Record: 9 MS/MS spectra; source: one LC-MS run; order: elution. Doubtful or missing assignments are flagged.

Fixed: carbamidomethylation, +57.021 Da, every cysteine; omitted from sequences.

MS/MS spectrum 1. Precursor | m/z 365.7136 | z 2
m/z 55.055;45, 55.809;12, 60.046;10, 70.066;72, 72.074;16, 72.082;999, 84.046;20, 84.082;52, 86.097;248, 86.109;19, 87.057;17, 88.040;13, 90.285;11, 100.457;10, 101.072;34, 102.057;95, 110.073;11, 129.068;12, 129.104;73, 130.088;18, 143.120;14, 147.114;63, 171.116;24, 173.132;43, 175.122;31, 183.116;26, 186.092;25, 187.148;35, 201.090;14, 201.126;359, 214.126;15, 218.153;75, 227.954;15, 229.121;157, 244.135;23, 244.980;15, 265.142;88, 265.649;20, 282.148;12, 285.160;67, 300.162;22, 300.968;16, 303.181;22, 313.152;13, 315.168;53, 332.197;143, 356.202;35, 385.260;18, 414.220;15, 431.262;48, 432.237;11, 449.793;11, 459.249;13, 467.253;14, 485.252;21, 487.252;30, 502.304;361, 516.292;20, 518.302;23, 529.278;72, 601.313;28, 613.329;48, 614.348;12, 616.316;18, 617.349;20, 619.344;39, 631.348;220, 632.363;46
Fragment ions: y1 +K = 147.114, y2 +A = 218.153, y3 +N = 332.197, y4 +V = 431.262, y5 +A = 502.304, y6 +E = 631.348, b2 +VE = 229.121, b3 +A = 300.162, y1-H2O = 129.104, y1-NH3 = 130.088, y3-NH3 = 315.168, b3-H2O = 282.148, a2 = 201.126, internal-AV-CO = 143.120, internal-AV = 171.116, internal-EA = 201.090, internal-AVN = 285.160, imm(V) = 72.082, imm(E-H2O) = 84.046, imm(K-NH3) = 84.082, imm(N) = 87.057, imm(E) = 102.057
Top candidate: VEAVNAK [99%]
Calculated mass: 729.4021 Da
Precursor neutral mass: 729.413 Da
Order taken from the database: none

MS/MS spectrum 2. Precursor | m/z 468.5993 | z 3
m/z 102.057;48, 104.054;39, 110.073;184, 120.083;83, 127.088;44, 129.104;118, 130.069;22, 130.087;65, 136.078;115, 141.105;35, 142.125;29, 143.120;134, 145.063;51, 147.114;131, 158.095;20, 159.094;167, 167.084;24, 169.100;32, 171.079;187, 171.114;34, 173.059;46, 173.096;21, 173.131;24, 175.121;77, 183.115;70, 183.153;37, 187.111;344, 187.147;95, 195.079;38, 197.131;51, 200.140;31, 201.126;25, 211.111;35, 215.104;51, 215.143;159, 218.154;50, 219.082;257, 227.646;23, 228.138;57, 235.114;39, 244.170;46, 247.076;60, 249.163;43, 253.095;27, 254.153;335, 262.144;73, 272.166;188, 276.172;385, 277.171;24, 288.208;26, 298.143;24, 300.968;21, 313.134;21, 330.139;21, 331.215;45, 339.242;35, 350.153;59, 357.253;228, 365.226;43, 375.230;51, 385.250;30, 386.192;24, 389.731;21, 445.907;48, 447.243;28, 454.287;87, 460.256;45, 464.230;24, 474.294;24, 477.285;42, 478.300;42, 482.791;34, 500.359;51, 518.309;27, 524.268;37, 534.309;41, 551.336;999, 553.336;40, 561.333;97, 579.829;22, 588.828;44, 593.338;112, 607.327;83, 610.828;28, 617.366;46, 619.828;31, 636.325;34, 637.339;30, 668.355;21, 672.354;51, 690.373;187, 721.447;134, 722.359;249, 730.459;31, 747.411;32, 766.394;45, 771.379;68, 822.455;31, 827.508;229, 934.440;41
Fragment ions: y1 +R = 175.121, y2 +L = 288.208, y4 +ET = 518.309, y5 +V = 617.366, y6 +I = 730.459, y7 +P = 827.508, y8++ +H = 482.791, y10++ +PD = 588.828, b2 +IN = 228.138, y1-NH3 = 158.095, y10-H2O++ = 579.829, y11-NH3++ = 637.339, b2-NH3 = 211.111, a2 = 200.140, imm(E) = 102.057, imm(H) = 110.073
Top candidate: INPDHPIVETLR [90%]
Calculated mass: 1402.7569 Da
Species: Homo sapiens
Precursor neutral mass: 1402.776 Da
Order taken from the database: I1-N2, P3-D4, E9-T10

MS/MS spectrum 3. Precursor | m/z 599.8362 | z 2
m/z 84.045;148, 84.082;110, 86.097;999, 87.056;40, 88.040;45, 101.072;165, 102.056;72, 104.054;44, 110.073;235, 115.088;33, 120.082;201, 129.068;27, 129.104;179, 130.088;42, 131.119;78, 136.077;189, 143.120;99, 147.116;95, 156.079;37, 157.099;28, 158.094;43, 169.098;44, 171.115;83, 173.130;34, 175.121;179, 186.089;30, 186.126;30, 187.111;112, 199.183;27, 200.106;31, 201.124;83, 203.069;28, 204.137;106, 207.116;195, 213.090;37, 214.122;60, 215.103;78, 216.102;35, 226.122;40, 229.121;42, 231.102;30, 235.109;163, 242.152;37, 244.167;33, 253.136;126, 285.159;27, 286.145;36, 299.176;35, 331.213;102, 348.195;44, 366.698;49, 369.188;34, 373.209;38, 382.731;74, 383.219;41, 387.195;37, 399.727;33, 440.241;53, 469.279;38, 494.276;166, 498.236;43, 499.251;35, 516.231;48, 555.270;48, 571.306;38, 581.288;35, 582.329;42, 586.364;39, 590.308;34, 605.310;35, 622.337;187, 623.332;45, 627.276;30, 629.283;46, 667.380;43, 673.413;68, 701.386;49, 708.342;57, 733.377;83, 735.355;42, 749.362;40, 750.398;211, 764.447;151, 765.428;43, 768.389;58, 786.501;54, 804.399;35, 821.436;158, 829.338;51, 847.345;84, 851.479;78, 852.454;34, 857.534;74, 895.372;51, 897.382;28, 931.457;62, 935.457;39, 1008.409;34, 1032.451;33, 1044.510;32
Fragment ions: y1 +K = 147.116, y2 +P = 244.167, y4 +PQ = 469.279, y6 +PT = 667.380, y7 +P = 764.447, y8 +S = 851.479, b2 +SF = 235.109, b3 +I = 348.195, y1-H2O = 129.104, y1-NH3 = 130.088, a2 = 207.116, imm(Q-NH3) = 84.045, imm(K-NH3) = 84.082, imm(L/I) = 86.097, imm(Q) = 101.072, imm(F) = 120.082
Top candidate: SFISPPTPQPK [70%]; something else [30%]
Precursor neutral mass: 1197.658 Da

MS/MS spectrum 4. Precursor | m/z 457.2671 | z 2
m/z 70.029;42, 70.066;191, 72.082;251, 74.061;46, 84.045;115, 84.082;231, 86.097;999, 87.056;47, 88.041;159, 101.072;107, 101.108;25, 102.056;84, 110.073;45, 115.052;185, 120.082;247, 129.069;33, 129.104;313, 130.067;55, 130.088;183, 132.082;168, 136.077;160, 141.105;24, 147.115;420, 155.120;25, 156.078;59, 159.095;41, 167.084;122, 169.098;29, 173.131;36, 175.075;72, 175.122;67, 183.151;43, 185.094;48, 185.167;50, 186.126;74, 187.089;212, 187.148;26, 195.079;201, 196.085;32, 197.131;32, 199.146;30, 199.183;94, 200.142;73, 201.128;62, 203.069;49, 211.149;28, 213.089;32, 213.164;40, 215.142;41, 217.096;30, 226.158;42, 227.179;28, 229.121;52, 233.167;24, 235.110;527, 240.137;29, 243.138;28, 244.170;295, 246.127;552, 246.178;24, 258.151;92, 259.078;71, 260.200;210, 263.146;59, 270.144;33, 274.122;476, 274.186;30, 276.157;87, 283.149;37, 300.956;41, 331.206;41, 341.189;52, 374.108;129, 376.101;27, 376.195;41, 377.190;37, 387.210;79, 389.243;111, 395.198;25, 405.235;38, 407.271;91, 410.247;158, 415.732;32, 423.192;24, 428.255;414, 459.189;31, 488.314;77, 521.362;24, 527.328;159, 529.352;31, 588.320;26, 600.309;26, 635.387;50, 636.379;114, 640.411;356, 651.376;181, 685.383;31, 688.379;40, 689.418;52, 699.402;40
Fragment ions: y1 +K = 147.115, y2 +P = 244.170, y3 +S = 331.206, y4 +P = 428.255, y5 +V = 527.328, y6 +L = 640.411, b2 +SW = 274.122, b3 +L = 387.210, y1-H2O = 129.104, y1-NH3 = 130.088, y2-H2O = 226.158, y4-H2O = 410.247, y7-NH3++ = 405.235, a2 = 246.127, internal-PS-H2O = 167.084, internal-PS = 185.094, internal-LV-CO = 185.167, internal-VP = 197.131, internal-LV = 213.164, imm(P) = 70.066, imm(V) = 72.082, imm(K-NH3) = 84.082, imm(L/I) = 86.097, imm(K) = 101.108, imm(W) = 159.095
Top candidate: SWLVPSPK [95%]
Calculated mass: 912.5069 Da
Species: Homo sapiens
Precursor neutral mass: 912.520 Da
Order taken from the database: S1-W2

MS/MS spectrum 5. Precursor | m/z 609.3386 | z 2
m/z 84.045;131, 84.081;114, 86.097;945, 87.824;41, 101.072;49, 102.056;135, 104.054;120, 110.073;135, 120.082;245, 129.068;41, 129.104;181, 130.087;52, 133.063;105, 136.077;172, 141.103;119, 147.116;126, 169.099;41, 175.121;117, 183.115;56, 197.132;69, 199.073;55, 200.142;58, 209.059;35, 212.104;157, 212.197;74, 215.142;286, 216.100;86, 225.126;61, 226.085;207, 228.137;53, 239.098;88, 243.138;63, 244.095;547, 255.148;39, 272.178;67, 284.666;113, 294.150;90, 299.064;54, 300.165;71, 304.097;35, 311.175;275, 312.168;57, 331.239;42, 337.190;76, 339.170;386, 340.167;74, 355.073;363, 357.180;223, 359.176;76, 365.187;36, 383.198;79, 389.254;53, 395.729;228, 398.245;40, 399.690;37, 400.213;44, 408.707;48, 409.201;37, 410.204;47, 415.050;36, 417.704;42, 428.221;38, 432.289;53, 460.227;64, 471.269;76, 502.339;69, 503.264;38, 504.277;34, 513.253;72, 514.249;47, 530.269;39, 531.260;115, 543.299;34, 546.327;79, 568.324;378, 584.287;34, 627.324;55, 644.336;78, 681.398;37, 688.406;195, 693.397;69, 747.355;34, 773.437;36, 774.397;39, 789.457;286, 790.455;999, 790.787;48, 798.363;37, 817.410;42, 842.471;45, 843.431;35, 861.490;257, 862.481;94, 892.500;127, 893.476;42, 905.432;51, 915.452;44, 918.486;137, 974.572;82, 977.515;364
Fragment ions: y1 +K = 147.116, y3 +AL = 331.239, y4 +T = 432.289, y5 +N = 546.327, y6 +F = 693.397, y7 +P = 790.455, y7++ = 395.729, y8 +A = 861.490, y9 +L = 974.572, b2 +EN = 244.095, b3 +L = 357.180, b4 +A = 428.221, y1-H2O = 129.104, y1-NH3 = 130.087, y7-NH3 = 773.437, b2-H2O = 226.085, b3-H2O = 339.170, b4-H2O = 410.204, a1 = 102.056, a2 = 216.100, internal-PFN = 359.176, internal-PFNTA = 531.260, imm(E-H2O) = 84.045, imm(K-NH3) = 84.081, imm(L/I) = 86.097, imm(F) = 120.082
Top candidate: ENLAPFNTALK [99%]
Calculated mass: 1216.6452 Da
Species: Homo sapiens
Precursor neutral mass: 1216.663 Da
Order taken from the database: E1-N2, A9-L10

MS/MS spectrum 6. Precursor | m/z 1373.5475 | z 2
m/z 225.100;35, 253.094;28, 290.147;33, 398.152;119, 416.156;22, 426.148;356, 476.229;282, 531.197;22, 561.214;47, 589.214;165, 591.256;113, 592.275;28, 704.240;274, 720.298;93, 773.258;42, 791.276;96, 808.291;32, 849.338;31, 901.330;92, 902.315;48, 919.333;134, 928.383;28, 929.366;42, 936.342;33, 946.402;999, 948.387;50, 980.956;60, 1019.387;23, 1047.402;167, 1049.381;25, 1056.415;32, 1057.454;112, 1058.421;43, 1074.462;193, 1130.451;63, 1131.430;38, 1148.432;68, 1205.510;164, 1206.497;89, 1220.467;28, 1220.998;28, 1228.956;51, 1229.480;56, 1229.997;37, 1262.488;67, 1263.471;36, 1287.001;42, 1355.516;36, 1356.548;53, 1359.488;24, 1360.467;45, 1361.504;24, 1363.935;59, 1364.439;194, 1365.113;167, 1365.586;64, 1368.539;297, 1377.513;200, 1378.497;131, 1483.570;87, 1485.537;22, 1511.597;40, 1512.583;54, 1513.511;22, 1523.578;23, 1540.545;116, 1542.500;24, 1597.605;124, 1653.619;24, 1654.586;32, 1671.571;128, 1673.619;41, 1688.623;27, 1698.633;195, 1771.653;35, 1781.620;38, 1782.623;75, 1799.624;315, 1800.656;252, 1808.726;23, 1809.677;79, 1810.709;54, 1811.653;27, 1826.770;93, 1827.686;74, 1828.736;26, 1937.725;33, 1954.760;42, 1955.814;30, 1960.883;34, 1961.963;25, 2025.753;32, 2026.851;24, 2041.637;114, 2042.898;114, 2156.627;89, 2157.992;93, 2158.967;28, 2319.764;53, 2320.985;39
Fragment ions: y2 +DR = 290.147, y3 +W = 476.229, y4 +D = 591.256, y5 +E = 720.298, y6 +E = 849.338, y7 +P = 946.402, y8 +Q = 1074.462, y9 +M = 1205.510, y10 +Y = 1368.539, y11 +D = 1483.570, y12 +N = 1597.605, y15 +QQT = 1954.760, b10 = 1263.471, b11 +D = 1378.497, b14 +YMQ = 1800.656, b19++ = 1228.956, y7-H2O = 928.383, y7-NH3 = 929.366, y14-H2O = 1808.726, y14-NH3 = 1809.677, y15-NH3 = 1937.725, y19-NH3++ = 1220.467, b7-H2O = 902.315, b9-H2O = 1131.430, b11-H2O = 1360.467, b12-H2O = 1523.578, b13-H2O = 1654.586, b14-H2O = 1782.623, internal-DHY = 416.156
Top candidate: (carb)-MDHYDSQQTNDYMQPEEDWDR [65%]; something else [35%]
Precursor neutral mass: 2745.080 Da

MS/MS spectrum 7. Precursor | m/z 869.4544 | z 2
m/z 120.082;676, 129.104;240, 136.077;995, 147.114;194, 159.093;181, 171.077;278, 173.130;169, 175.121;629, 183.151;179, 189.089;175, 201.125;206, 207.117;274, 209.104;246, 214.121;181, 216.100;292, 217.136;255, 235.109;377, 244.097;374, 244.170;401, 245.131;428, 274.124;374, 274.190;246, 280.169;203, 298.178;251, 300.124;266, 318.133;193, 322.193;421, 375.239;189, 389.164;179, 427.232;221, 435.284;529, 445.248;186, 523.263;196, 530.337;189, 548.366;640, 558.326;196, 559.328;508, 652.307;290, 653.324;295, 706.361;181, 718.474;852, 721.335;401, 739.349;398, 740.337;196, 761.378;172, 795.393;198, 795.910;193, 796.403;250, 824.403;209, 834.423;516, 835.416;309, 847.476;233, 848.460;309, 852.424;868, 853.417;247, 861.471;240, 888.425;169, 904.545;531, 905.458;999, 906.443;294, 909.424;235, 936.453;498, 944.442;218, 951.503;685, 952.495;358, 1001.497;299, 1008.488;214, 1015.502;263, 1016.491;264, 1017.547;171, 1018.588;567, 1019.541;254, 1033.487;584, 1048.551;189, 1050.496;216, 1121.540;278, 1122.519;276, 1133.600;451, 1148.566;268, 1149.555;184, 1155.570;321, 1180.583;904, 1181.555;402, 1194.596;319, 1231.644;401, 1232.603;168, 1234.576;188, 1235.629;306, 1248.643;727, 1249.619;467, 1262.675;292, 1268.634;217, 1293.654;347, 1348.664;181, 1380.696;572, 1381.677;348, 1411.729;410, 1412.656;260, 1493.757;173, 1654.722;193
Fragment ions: y1 +R = 175.121, y2 +V = 274.190, y5 +GVE = 559.328, y7 +SD = 761.378, y9 +GS = 905.458, y10 +Q = 1033.487, y11 +F = 1180.583, y12 +L = 1293.654, y13 +S = 1380.696, y14 +L = 1493.757, y15++ +P = 795.910, b2 +FP = 245.131, b4 +LS = 445.248, b5 +L = 558.326, y9-NH3 = 888.425, y10-H2O = 1015.502, y10-NH3 = 1016.491, b4-H2O = 427.232, a2 = 217.136, a5 = 530.337, imm(F) = 120.082
Top candidate: FPLSLFQGSSDGVEVR [99%]
Calculated mass: 1736.8733 Da
Species: Homo sapiens
Precursor neutral mass: 1736.894 Da
Order taken from the database: G8-S9, S10-D11, G12-E14

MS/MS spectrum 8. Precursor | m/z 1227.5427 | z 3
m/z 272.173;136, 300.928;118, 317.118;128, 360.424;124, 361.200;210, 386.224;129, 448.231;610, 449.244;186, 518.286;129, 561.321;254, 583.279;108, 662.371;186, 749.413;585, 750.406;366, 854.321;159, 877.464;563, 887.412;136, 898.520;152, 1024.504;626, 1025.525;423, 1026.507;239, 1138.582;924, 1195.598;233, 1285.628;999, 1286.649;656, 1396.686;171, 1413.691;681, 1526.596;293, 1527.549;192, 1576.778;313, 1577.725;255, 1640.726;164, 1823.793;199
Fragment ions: y2 +WR = 361.200, y3 +S = 448.231, y4 +L = 561.321, y5 +T = 662.371, y6 +S = 749.413, y7 +Q = 877.464, y8 +F = 1024.504, y9 +N = 1138.582, y10 +F = 1285.628, y11 +Q = 1413.691, y12 +Y = 1576.778, y14 +SC = 1823.793, b12 = 1526.596, y11-NH3 = 1396.686
Top candidate: SNDCETFWDKDQLTDSCYQFNFQSTLSWR at M+2 [90%]
Calculated mass: 3677.5464 Da
Species: Homo sapiens
Precursor neutral mass: 3679.606 Da (M+2 peak)
Order taken from the database: S1-Q12, L13-D15, S16-C17, W28-R29

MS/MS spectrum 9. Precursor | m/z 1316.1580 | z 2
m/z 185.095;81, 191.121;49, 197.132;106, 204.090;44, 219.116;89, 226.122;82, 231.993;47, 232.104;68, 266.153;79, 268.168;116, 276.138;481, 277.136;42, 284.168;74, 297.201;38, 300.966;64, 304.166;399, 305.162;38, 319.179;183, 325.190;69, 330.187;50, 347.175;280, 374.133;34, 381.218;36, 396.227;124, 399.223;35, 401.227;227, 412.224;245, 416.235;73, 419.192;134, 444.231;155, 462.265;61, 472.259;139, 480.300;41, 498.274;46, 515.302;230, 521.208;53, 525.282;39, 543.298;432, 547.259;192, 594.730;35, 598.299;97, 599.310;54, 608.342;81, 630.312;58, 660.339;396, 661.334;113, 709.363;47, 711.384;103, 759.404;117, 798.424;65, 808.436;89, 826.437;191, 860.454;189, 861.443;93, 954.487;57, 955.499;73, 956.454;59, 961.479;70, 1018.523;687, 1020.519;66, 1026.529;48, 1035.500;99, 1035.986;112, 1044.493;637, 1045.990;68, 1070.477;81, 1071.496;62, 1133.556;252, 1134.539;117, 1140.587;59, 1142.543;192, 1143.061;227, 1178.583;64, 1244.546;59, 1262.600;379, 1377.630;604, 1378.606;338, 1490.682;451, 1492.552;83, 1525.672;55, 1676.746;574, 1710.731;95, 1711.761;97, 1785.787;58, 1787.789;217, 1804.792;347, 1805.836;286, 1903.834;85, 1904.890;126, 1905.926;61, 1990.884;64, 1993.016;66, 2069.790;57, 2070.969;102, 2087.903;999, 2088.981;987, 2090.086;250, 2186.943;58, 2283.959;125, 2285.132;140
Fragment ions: y2 +ER = 304.166, y3 +D = 419.192, y4 +Q = 547.259, y5 +L = 660.339, y6 +V = 759.404, y7 +T = 860.454, y9 +GT = 1018.523, y10 +D = 1133.556, y11 +E = 1262.600, y12 +D = 1377.630, y15 +Q(deam)WL = 1805.836, y16 +V = 1904.890, y18 +PS = 2088.981, y20 +PV = 2285.132, y20++ = 1143.061, y21++ +A = 1178.583, b2 +AF = 219.116, b3 +G = 276.138, b4 +A = 347.175, b5 +P = 444.231, b6 +V = 543.298, b10 = 955.499, y18-H2O = 2070.969, y18-H2O++ = 1035.986, y20-NH3++ = 1134.539, b6-H2O = 525.282, b9-H2O = 808.436, a2 = 191.121, a4 = 319.179, a5 = 416.235, a6 = 515.302, internal-PS = 185.095, internal-PV = 197.132, internal-GAP = 226.122, internal-APV = 268.168, internal-GAPV = 325.190, internal-PVPS = 381.218
Top candidate: AFGAPVPSVQ(deam)WLDEDGTTVLQDER [90%]
Calculated mass: 2630.2500 Da
Species: Homo sapiens
Precursor neutral mass: 2630.301 Da
Order taken from the database: A1-F2, P7-S8, W11-L12, G16-T17, E23-R24

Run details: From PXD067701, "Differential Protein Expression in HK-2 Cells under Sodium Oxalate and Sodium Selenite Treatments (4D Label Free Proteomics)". The analysed material came from Homo sapiens. Conditions of this sample: strain: HK-2; material: cells. Protein digestion was performed with trypsin. These are HCD spectra acquired on Q Exactive.